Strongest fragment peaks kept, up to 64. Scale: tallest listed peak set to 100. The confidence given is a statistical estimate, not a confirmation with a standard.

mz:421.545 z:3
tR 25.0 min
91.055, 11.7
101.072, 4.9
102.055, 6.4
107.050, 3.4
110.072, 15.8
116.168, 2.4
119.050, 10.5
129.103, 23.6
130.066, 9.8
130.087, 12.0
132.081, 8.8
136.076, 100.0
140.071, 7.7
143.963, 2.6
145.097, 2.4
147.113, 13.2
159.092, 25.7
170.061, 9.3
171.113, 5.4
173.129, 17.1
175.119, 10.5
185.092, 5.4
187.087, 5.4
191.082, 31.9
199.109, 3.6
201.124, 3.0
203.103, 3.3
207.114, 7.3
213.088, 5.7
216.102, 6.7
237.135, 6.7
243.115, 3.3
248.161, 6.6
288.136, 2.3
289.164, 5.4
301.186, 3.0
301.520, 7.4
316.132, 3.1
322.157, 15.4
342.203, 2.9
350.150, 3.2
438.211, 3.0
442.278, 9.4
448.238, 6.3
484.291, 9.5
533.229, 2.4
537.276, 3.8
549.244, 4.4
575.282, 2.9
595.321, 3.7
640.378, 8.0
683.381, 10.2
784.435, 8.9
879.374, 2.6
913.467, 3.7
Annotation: 147.113 [y1], 248.161 [y2], 484.291 [y4], 683.381 [y6], 784.435 [y7], 913.467 [y8], 350.150 [b2], 129.103 [y1-H2O], 130.087 [y1-NH3], 595.321 [y5-NH3], 448.238 [y8-H2O++], 322.157 [a2], 173.129 [int. VT-CO], 201.124 [int. VT], 237.135 [int. HV], 288.136 [int. WE-CO], 316.132 [int. WE], 438.211 [int. TAQH], 101.072 [imm Q], 102.055 [imm E], 110.072 [imm H], 136.076 [imm Y], 159.092 [imm W]
First choice: YWETAQHVTK [confident]
Mods: none
Formula: C58H83N15O17
Intensity explained: 59%
Protein match: FAD-binding oxidoreductase (OGH68_24785, A0ABY6IBH9)
Species: Streptomyces peucetius
Observed mass: 1261.613 Da
Residues whose order the peaks leave open: Y1-W2, A5-Q6, H7-V8

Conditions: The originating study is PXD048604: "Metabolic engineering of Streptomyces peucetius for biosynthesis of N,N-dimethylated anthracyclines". organism=Streptomyces peucetius subsp. caesius. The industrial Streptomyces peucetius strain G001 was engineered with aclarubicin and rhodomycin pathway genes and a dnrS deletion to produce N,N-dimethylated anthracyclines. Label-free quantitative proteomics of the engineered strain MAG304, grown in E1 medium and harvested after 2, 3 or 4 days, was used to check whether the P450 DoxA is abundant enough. The digestion used trypsin. Fragment spectra were generated by HCD and measured on Q Exactive HF.